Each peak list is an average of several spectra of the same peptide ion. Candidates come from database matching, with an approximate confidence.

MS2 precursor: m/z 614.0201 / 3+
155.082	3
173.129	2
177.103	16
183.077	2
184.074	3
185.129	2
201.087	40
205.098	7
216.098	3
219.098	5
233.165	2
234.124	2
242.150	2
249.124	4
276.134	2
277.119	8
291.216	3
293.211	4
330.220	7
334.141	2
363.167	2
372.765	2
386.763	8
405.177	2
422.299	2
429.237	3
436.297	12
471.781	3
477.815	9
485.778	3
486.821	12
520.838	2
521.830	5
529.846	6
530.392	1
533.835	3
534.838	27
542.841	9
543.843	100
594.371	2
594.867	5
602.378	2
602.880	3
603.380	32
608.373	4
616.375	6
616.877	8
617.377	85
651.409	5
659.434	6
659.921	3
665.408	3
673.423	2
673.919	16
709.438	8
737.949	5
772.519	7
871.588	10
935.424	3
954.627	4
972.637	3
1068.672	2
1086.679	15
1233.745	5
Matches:
- [iTRAQ4plex]-LK[iTRAQ4plex]EIVTNFLAGFEA (firm)
Elemental formula: C81[13C]6H138N18[15N]2O23
Residues the ladder does not order: L1-K2, E13-A14
Fragment annotation: {"177.103": "int GF-CO", "185.129": "int LA", "201.087": "y2-H2O+", "205.098": "int GF", "216.098": "int TN", "219.098": "y2+", "242.150": "int LAG", "249.124": "int FE-CO", "276.134": "int AGF", "277.119": "int FE", "330.220": "b3++", "334.141": "int GFE", "363.167": "int TNF", "386.763": "b4++", "405.177": "y4-H2O+", "436.297": "b5++", "477.815": "b6-H2O++", "486.821": "b6++", "530.392": "b2+", "534.838": "b7-H2O++", "543.843": "b7++", "608.373": "b8-H2O++", "617.377": "b8++", "659.434": "b3+", "665.408": "b9-NH3++", "673.919": "b9++", "709.438": "b10++", "737.949": "b11++", "772.519": "b4+", "871.588": "b5+", "954.627": "b6-H2O+", "972.637": "b6+", "1068.672": "b7-H2O+", "1086.679": "b7+", "1233.745": "b8+"}

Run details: Organism: Plasmodium falciparum. The technique used to fragment the peptides was HCD.